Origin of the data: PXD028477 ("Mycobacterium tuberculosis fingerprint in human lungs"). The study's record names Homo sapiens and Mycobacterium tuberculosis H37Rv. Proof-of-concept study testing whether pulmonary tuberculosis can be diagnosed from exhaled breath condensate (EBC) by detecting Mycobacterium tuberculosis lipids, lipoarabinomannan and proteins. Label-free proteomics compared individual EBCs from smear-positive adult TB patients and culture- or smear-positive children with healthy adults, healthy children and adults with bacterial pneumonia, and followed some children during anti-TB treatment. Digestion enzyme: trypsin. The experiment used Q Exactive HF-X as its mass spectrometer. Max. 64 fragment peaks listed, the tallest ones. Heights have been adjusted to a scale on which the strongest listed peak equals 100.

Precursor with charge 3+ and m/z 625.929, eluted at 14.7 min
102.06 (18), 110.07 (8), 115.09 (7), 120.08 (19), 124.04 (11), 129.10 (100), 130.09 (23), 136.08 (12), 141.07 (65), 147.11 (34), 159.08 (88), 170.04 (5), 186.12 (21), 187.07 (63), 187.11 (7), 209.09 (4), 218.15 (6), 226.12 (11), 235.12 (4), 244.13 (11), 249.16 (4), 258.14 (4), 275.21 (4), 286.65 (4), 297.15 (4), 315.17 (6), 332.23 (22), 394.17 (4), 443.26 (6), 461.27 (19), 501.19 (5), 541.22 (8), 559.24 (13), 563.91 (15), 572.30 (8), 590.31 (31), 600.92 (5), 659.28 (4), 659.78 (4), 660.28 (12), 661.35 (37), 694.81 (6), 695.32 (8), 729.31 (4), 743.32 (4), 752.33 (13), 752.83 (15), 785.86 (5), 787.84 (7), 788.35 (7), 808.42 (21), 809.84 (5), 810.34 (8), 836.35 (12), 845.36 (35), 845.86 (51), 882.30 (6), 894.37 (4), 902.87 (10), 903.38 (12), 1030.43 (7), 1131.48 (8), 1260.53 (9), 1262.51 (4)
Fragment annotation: 147.11: y1 +K, 275.21: y2 +K, 332.23: y3 +G, 461.27: y4 +E, 590.31: y5 +E, 661.35: y6 +A, 808.42: y7 +F, 659.28: y9^2 +TC[Glutathione], 787.84: y11^2 +KE, 845.36: y12^2 +D, 563.91: y12^3, 902.87: y13^2 +D, 187.07: b2 +AD, 559.24: b5 +DKE, 660.28: b6 +T, 129.10: y1-18, 130.09: y1-17, 443.26: y4-18, 572.30: y5-18, 286.65: y5-18^2, 836.35: y12-18^2, 894.37: y13-17^2, 541.22: b5-18, 159.08: a2, 186.12: internal-GK, 244.13: internal-DK, 258.14: internal-KE, 297.15: internal-EGK-18, 315.17: internal-EGK, 102.06: immonium E, 120.08: immonium F, 659.78: y9^2+i, 788.35: y11^2+i, 845.86: y12^2+i, 903.38: y13^2+i
Peptide: ADDKETC[Glutathione]FAEEGKK [0.90]
Chemical formula: C75H118N20O32S2 | Calculated mass: 1874.7662 Da | Share of listed intensity explained: 74% | Bonds covered: 12 of 13 | From protein: Albumin (ALB, P02768) | Organism: Homo sapiens | Neutral mass: 1874.765 Da